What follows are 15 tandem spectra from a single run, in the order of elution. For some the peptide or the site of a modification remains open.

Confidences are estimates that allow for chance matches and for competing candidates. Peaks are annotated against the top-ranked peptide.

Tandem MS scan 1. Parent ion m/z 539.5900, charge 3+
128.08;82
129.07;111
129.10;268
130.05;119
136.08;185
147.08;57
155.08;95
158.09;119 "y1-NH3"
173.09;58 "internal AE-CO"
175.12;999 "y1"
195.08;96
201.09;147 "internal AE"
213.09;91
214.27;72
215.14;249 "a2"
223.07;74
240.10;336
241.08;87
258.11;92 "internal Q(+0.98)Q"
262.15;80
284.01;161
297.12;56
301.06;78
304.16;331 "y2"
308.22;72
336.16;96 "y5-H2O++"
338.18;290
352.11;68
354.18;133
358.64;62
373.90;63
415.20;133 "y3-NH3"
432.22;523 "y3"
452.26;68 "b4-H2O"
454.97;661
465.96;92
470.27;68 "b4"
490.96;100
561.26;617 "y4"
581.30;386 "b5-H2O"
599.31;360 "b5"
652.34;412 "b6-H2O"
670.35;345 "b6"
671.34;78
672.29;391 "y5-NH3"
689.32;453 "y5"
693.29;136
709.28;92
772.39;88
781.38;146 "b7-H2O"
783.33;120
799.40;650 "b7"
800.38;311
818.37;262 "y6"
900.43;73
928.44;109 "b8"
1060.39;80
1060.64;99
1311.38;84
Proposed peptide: EIRAEAEQ(+0.98)QQ(+0.98)QER
Confidence in the match: 0.95
Competing matches: nothing close

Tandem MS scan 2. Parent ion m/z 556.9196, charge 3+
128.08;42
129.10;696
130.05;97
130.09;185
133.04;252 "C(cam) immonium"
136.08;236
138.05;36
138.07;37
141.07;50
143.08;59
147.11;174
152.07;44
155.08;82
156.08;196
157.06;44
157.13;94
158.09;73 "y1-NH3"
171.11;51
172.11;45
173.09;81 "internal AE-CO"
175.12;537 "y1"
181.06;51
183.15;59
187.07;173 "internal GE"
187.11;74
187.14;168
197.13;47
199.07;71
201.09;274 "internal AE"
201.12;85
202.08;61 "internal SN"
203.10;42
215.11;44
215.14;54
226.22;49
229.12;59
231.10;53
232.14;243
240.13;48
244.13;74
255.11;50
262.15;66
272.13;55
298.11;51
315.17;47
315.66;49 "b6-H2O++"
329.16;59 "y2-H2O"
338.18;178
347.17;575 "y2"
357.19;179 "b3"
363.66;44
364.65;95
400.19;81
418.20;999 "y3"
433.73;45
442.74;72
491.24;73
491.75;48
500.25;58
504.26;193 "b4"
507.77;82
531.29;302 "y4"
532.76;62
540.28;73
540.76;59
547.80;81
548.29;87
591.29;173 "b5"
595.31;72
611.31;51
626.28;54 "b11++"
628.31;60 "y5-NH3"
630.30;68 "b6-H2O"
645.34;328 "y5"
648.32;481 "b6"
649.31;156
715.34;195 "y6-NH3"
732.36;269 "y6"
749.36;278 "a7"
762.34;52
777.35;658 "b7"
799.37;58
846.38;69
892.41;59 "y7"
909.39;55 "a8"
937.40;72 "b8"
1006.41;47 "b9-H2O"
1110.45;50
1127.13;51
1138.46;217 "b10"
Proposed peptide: RAEFSGEC(+57.02)SNLAD(+57.02)R
Confidence in the match: 0.75
Competing matches: other (confidence 0.25)

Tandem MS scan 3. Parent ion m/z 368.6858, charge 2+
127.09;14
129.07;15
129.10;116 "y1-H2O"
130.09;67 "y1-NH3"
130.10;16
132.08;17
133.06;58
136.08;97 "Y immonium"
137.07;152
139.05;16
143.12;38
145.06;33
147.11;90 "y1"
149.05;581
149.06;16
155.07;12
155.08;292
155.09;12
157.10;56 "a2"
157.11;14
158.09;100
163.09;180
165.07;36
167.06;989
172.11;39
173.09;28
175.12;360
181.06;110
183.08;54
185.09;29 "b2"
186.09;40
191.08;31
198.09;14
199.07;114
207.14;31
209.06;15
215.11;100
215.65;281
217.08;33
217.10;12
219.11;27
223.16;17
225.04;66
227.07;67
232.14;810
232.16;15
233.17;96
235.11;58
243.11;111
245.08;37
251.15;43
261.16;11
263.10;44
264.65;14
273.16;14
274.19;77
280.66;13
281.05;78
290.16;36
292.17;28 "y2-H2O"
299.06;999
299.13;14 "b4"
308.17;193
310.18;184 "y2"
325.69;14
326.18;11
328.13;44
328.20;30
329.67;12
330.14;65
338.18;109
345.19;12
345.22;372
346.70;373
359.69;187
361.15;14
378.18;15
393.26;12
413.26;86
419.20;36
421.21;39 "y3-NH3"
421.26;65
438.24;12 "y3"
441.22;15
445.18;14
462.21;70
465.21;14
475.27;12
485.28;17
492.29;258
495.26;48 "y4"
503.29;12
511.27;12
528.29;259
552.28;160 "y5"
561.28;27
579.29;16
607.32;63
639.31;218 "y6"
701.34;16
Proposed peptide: PSGGQYK
Confidence in the match: 0.90
Competing matches: nothing close

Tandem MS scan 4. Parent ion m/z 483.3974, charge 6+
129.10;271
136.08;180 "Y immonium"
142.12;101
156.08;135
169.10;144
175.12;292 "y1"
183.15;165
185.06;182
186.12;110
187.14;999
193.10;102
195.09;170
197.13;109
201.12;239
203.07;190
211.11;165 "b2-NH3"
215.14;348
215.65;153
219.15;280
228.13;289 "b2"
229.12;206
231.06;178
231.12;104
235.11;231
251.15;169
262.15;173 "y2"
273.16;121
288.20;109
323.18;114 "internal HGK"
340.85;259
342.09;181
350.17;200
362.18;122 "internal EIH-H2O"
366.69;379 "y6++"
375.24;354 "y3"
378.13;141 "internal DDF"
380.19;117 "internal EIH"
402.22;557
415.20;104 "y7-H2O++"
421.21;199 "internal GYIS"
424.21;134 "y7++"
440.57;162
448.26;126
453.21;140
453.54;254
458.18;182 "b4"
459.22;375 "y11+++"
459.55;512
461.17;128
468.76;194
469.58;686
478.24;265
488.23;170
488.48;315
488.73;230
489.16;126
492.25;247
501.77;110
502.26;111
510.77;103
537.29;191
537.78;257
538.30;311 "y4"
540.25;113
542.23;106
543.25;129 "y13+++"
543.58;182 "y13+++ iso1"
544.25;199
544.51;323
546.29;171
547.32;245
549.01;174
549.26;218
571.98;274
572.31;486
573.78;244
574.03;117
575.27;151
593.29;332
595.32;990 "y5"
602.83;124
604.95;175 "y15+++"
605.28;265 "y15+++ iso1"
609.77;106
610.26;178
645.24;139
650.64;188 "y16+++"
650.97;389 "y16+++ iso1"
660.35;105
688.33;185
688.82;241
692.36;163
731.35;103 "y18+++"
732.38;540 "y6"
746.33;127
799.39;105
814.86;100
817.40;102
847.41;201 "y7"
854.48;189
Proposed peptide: VQDDFVEIHGKHN(+0.98)ERQDDHGYISR
Confidence in the match: 0.40
Competing matches: VQDDFVEIHGKHNERQ(+0.98)DDHGYISR (confidence 0.35); VQDDFVEIHGKHNERQDDHGYISR with an M+1 precursor (confidence 0.15)

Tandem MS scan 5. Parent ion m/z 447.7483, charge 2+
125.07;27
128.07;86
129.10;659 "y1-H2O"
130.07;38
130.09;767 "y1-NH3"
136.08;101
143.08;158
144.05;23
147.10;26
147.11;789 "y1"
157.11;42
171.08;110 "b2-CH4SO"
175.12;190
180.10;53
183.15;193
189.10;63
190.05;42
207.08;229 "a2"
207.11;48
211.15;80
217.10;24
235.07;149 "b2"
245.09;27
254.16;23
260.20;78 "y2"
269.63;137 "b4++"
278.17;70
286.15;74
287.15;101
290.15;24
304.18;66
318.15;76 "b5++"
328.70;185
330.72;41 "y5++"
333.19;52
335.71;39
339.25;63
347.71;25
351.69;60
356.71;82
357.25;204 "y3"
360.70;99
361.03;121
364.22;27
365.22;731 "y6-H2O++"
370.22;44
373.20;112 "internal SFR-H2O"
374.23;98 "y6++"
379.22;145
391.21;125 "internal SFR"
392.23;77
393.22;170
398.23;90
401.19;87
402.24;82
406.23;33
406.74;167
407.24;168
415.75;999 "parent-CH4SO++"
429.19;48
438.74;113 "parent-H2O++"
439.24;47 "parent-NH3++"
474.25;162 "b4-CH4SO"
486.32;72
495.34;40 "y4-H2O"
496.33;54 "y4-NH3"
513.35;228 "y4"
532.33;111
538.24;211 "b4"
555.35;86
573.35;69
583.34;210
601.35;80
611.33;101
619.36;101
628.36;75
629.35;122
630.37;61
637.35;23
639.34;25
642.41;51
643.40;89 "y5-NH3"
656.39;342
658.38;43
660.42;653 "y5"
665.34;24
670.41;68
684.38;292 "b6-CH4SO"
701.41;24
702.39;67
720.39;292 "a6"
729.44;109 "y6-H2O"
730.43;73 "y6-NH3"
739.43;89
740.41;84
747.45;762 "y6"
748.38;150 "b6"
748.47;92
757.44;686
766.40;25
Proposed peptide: M(+15.99)SFRPIK
Confidence in the match: 0.99
Competing matches: nothing close

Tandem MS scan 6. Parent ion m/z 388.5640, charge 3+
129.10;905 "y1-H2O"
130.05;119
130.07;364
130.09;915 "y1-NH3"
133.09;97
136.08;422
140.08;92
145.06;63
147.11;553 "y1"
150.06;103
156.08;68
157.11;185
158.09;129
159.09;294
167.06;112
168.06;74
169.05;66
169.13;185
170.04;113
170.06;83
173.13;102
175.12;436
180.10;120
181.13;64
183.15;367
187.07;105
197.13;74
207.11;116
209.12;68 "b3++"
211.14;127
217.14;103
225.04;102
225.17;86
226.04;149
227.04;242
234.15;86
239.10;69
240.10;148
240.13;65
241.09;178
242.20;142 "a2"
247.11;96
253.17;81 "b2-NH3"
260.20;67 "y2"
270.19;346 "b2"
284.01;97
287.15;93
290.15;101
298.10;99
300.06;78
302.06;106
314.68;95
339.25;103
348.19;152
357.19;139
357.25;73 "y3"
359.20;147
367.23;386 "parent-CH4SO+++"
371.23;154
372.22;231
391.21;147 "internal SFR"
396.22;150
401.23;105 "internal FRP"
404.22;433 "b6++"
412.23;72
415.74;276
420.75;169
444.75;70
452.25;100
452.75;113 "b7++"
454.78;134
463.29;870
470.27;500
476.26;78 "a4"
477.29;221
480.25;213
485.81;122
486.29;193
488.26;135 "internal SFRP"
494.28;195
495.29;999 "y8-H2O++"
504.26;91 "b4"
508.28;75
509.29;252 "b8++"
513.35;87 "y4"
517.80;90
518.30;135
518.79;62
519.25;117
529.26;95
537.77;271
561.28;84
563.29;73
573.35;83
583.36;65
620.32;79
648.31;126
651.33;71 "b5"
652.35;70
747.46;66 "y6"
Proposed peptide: RLM(+15.99)SFRPIK
Confidence in the match: 0.99
Competing matches: nothing close

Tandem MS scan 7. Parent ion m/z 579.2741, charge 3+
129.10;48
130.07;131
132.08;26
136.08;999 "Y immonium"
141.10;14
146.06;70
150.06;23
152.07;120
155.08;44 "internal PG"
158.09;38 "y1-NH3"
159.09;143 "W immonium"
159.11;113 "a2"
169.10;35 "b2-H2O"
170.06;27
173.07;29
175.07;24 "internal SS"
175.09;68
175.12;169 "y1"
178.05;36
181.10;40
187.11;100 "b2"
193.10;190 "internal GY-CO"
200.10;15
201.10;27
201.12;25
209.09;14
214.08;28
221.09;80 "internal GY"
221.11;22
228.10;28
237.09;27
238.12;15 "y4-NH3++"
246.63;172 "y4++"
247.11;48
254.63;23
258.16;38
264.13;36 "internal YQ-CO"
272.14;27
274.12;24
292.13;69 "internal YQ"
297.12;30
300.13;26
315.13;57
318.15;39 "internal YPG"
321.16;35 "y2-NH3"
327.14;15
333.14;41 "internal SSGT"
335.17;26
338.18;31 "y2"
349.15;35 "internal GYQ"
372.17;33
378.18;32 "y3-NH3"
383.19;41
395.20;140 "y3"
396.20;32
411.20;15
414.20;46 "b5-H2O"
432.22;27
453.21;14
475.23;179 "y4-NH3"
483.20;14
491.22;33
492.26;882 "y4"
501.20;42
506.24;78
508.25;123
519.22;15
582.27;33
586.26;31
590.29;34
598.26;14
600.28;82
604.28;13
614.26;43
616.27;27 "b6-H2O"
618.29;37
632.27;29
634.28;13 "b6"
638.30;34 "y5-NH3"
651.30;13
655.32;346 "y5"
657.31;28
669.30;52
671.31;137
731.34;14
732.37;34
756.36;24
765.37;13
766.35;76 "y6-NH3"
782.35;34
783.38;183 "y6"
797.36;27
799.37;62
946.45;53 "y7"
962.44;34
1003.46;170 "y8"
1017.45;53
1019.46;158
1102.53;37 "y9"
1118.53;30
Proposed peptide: VSSGTW(+15.99)VGYQYPGYR
Confidence in the match: 0.65
Competing matches: other (confidence 0.35)

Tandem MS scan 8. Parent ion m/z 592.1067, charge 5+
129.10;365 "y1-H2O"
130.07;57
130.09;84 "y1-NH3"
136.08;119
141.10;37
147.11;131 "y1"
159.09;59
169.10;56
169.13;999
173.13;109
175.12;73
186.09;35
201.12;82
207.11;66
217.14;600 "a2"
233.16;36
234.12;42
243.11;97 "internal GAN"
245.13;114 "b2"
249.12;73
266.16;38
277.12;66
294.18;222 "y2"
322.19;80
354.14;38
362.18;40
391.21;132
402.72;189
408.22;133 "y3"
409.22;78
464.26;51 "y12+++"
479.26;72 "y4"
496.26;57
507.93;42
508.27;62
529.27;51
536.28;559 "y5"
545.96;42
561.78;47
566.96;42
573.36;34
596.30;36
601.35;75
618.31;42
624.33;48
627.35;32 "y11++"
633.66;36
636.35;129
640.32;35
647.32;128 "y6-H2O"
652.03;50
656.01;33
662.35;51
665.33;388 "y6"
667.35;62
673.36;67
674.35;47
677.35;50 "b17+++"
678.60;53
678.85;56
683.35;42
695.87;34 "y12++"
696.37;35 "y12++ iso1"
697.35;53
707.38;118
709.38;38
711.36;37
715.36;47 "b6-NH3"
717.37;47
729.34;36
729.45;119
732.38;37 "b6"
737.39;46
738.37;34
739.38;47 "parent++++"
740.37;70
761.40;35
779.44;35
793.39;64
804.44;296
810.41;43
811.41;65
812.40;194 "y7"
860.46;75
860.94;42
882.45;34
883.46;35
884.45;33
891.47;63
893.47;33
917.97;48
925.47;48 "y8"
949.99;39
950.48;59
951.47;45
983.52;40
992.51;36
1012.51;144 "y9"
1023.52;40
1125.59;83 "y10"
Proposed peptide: LMSFRPIKM(+15.99)DAQ(+0.98)EHKISLFEGANFK with an M+2 precursor
Confidence in the match: 0.45
Competing matches: LMSFRPIKM(+15.99)DAQEHKISLFEGANFK with an M+3 precursor (confidence 0.40); other (confidence 0.15)

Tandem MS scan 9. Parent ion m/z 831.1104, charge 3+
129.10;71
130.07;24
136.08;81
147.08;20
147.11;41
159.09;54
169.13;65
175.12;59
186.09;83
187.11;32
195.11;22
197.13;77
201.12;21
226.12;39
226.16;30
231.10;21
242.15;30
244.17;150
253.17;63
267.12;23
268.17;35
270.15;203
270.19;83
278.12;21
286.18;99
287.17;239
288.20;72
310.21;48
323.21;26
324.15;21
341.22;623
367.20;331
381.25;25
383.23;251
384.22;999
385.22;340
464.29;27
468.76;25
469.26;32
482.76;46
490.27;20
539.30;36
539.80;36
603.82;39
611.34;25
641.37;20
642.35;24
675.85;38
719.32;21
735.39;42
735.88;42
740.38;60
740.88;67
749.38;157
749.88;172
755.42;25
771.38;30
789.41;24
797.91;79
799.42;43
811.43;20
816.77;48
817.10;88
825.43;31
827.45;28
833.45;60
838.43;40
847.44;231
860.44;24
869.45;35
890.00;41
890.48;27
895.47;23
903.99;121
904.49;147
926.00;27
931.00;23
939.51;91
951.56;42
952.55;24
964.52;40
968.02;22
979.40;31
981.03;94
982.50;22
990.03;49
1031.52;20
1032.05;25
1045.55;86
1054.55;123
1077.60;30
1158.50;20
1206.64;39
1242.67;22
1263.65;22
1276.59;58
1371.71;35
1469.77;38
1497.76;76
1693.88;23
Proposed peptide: not identified

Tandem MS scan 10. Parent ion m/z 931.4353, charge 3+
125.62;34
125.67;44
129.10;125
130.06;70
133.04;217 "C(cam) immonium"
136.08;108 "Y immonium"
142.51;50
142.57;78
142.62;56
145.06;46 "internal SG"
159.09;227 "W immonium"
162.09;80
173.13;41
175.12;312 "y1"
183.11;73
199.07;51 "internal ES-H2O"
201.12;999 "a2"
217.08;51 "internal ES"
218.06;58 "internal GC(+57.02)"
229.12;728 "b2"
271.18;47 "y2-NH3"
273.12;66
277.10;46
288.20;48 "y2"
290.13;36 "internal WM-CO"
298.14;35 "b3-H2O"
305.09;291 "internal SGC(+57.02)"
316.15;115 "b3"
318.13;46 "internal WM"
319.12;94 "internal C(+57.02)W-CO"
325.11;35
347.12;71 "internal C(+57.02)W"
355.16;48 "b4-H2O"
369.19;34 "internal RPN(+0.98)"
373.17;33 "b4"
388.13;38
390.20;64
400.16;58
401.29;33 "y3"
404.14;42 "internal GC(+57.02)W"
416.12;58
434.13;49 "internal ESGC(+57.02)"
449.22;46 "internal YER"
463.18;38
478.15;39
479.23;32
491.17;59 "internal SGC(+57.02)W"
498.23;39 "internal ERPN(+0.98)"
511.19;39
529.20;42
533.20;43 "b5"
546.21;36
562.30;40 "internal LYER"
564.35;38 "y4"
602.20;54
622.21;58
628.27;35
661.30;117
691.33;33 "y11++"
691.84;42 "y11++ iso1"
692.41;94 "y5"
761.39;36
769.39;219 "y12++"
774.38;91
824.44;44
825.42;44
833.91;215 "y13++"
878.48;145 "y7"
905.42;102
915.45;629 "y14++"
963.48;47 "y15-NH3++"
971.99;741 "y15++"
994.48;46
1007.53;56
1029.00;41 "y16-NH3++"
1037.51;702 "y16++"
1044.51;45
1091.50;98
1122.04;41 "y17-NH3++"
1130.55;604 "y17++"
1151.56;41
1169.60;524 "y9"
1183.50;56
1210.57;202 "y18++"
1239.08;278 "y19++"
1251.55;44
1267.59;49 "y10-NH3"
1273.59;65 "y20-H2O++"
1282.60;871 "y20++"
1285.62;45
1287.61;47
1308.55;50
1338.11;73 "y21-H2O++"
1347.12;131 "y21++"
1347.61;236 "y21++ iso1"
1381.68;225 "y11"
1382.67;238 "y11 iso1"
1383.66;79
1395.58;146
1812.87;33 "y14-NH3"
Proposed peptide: VESGC(+57.02)WMLYERPN(+0.98)YQGQ(+0.98)QYLLR
Confidence in the match: 0.75
Competing matches: VESGC(+57.02)WMLYERPNYQ(+0.98)GQ(+0.98)QYLLR (confidence 0.20)

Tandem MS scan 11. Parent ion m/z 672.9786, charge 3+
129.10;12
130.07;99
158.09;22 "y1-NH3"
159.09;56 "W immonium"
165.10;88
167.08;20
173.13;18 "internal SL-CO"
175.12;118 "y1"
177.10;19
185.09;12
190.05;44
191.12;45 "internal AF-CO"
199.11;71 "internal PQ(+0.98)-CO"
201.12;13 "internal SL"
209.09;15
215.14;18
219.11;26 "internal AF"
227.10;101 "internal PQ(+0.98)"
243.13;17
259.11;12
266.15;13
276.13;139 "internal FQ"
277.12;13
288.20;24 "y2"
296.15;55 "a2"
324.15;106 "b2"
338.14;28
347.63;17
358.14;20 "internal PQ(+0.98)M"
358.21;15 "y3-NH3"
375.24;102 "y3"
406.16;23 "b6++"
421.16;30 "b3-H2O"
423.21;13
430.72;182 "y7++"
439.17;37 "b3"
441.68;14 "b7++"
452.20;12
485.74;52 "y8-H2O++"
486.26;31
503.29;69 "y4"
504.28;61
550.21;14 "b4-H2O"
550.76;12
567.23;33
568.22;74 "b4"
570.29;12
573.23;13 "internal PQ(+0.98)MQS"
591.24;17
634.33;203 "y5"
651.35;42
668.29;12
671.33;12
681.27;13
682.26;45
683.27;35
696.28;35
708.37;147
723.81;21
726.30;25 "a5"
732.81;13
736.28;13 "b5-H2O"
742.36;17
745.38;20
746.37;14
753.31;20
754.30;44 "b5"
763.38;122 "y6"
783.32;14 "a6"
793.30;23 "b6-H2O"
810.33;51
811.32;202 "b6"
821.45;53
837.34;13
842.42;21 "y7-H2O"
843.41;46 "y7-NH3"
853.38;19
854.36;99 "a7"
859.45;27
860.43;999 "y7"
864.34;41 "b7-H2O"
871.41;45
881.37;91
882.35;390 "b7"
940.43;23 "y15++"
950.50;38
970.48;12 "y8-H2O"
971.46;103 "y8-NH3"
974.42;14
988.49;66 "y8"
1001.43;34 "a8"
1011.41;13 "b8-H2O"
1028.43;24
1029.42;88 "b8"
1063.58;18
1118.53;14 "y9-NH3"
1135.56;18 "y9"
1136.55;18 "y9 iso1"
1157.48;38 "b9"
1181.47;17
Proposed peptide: HWN(+0.98)EWGAFQPQ(+0.98)MQSLR
Confidence in the match: 0.98
Competing matches: nothing close

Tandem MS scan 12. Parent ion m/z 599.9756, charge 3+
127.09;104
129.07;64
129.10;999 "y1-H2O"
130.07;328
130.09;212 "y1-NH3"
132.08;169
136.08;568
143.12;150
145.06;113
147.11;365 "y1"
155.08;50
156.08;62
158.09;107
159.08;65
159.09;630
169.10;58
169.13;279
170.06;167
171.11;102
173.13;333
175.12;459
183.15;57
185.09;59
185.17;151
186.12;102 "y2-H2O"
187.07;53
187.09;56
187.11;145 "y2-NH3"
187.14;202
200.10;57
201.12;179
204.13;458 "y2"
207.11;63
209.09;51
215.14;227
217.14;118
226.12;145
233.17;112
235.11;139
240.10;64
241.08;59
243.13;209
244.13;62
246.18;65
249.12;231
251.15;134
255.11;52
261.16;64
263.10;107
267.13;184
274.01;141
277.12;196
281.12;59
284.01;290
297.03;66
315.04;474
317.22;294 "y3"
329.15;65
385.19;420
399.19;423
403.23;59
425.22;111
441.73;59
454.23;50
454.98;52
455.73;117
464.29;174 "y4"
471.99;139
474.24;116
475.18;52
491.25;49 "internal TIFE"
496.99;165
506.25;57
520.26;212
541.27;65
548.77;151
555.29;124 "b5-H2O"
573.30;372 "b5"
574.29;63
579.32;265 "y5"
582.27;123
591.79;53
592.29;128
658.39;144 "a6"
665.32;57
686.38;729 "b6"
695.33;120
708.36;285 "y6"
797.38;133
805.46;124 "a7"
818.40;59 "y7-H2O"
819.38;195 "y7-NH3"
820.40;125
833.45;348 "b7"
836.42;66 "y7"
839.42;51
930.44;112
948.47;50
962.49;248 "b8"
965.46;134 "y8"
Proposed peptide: DSRLTIFEQEN(+0.98)FLGK
Confidence in the match: 0.99
Competing matches: nothing close

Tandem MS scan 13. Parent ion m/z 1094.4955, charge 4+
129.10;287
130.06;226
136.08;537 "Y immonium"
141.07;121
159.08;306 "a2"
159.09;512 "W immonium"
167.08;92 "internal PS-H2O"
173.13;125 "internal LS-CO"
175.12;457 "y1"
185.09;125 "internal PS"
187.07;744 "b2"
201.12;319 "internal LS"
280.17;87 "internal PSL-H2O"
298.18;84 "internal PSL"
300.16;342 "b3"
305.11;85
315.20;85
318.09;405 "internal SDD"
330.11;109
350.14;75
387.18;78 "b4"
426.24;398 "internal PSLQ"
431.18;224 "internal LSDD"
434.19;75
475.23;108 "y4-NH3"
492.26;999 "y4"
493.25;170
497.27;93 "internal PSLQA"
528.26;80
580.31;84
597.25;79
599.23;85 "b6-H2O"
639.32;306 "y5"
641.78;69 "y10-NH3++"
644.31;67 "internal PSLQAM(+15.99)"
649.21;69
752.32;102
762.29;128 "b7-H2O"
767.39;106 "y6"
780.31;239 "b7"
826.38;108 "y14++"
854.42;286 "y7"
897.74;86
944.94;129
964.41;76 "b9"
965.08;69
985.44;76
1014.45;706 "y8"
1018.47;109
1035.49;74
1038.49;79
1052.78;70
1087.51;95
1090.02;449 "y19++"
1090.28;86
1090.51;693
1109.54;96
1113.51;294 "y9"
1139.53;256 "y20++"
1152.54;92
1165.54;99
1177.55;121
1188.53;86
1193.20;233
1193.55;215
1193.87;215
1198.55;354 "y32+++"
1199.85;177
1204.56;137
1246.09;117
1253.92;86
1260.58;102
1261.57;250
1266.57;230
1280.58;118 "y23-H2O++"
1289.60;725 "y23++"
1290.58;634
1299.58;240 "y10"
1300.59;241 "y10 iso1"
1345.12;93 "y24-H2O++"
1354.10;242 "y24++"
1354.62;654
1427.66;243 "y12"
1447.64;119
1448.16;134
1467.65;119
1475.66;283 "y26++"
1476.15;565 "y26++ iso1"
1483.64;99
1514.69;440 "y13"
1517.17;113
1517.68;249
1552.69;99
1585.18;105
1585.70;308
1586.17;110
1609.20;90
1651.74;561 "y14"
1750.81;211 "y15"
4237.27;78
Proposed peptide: GELSDDYPSLQAM(+15.99)GWEGNEVGSFHVHSGAWVC(+57.02)SQFPGYR with an M+2 precursor
Confidence in the match: 0.50
Competing matches: GELSDDYPSLQAM(+15.99)GWEGN(+0.98)EVGSFHVHSGAWVC(+57.02)SQFPGYR with an M+1 precursor (confidence 0.45)

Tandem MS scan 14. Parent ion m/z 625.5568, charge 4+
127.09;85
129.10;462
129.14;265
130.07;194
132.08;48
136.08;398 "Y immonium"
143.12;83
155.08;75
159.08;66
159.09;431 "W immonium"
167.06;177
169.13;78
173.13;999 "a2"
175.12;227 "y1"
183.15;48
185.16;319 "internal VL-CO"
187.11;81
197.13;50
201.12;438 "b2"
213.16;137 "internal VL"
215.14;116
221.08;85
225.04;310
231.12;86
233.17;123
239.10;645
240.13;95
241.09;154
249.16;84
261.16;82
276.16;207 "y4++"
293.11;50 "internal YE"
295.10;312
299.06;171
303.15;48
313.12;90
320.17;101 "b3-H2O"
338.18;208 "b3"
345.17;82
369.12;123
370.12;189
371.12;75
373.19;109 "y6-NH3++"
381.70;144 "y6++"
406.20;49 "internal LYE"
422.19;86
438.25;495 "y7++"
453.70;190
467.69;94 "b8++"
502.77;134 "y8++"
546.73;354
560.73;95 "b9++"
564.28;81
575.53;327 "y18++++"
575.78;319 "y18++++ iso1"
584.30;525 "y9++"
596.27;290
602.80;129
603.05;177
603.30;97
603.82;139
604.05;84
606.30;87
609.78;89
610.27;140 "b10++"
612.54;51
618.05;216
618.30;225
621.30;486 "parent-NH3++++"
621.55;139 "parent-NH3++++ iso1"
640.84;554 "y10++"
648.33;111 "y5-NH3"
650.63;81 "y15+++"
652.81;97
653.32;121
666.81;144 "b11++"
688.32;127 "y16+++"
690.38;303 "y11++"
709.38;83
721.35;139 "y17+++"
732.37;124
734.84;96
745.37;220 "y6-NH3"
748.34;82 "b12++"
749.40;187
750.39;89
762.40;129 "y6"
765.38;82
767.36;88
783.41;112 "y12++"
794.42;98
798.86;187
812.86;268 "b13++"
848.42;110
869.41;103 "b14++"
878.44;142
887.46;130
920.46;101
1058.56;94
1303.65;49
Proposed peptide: SLHVLEGC(+57.02)WVLYELPNYRGR, carrying a calcium ion in place of two protons (+37.947 Da) at an undetermined site
Confidence in the match: 0.90
Competing matches: nothing close

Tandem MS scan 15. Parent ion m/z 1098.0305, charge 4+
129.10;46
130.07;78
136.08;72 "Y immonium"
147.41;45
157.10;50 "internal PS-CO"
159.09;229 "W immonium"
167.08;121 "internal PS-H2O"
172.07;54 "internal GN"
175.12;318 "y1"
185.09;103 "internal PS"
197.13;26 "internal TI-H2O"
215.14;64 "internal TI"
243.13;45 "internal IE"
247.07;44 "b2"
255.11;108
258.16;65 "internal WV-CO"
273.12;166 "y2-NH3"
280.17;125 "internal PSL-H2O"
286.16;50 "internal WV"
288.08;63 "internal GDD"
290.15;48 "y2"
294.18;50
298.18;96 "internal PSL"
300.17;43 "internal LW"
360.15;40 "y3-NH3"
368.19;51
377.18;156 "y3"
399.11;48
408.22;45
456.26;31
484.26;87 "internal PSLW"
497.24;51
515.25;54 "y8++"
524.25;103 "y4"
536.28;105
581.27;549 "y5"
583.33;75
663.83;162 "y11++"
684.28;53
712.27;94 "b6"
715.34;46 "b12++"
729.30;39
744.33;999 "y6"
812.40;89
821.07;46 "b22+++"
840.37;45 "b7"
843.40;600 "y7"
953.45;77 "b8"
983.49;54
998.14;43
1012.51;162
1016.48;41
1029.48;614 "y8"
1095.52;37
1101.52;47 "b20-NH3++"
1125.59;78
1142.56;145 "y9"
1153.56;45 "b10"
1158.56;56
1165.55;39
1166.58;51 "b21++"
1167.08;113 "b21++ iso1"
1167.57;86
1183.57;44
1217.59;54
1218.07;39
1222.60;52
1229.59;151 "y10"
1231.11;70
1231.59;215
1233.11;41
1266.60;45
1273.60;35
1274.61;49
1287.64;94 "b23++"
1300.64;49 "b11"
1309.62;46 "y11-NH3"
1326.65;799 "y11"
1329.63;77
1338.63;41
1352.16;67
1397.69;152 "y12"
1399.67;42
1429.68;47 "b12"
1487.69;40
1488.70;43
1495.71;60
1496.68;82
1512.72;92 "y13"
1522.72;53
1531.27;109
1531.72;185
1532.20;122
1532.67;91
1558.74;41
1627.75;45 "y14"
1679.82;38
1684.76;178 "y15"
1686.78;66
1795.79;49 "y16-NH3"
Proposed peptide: MDAQEHKISLFEGANFKGNTIEIQGDDAPSLWVYGFSDR with an M+3 precursor
Confidence in the match: 0.35
Competing matches: MDAQEHKISLFEGAN(+0.98)FKGNTIEIQGDDAPSLWVYGFSDR with an M+2 precursor (confidence 0.25); MDAQEHKISLFEGANFKGN(+0.98)TIEIQGDDAPSLWVYGFSDR with an M+2 precursor (confidence 0.25); MDAQEHKISLFEGANFKGNTIEIQ(+0.98)GDDAPSLWVYGFSDR with an M+2 precursor (confidence 0.10)

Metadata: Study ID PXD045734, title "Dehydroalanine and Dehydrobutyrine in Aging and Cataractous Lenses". The sample was obtained from Homo sapiens. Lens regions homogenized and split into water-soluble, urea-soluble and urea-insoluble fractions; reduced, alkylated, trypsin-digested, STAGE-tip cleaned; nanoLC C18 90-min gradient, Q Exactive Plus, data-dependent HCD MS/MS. Sample details: material: lens fiber cells; extract: urea-soluble fraction; lens region: inner nucleus. The sample was digested using trypsin. Fragmentation | HCD.